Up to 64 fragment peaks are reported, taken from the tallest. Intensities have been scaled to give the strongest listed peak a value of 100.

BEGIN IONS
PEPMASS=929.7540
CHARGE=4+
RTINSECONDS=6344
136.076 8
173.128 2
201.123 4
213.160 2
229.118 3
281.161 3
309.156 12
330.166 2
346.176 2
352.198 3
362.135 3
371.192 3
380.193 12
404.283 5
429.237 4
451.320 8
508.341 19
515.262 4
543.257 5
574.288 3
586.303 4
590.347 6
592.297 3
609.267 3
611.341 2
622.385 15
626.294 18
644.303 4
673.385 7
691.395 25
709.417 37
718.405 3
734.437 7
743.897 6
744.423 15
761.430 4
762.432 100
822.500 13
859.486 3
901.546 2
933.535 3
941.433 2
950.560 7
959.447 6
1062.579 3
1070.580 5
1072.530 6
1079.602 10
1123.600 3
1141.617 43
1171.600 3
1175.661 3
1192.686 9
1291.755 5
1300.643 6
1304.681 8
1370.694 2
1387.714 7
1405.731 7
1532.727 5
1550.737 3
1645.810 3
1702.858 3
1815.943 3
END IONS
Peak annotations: y1 +K(tmtpro) at 451.320, y2 +G at 508.341, y3 +N at 622.385, y4 +S at 709.417, y5 +L at 822.500, y6 +Q at 950.560, y7 +E at 1079.602, y8 +I at 1192.686, y9 +V at 1291.755, b1 +(tmtpro)-V at 404.283, b3 +GE at 590.347, b4 +T at 691.395, b5 +A at 762.432, b6 +P at 859.486, b8 +PN at 1070.580, b9 +A at 1141.617, b10 +Y at 1304.681, b11 +T at 1405.731, y6-NH3 at 933.535, y7-NH3 at 1062.579, y8-NH3 at 1175.661, b4-H2O at 673.385, b5-H2O at 744.423, b9-H2O at 1123.600, b11-H2O at 1387.714, b14-H2O at 1702.858, b15-H2O at 1815.943, a5 at 734.437, TV-CO internal at 173.128, TV internal at 201.123, LV internal at 213.160, DL internal at 229.118, PPN internal at 309.156, TDL internal at 330.166, IEQ internal at 371.192, APPN internal at 380.193, VTDL internal at 429.237, PPNAY internal at 543.257, PPNAYT internal at 644.303, imm(Y) at 136.076
First choice: (tmtpro)-VGETAPPNAYTVTDLVEYSIVIEQLSNGK(tmtpro)
Assignment confidence: 0.99
Alternatives: none
Elemental formula: C154[13C]14H269N35[15N]4O54
Calculated mass: 3714.9853 Da
Cleavages seen: 18 of 28
Species: Rattus norvegicus

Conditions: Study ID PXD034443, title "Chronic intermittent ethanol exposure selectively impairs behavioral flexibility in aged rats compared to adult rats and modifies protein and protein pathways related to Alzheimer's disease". The sample derives from Rattus norvegicus. Sample conditions: material: hippocampus; time: aged (70 weeks old at start); tmt mix: ethanol gavage and water gavage rats; fraction: 3. The proteins had been digested by trypsin. Measured on Q Exactive HF.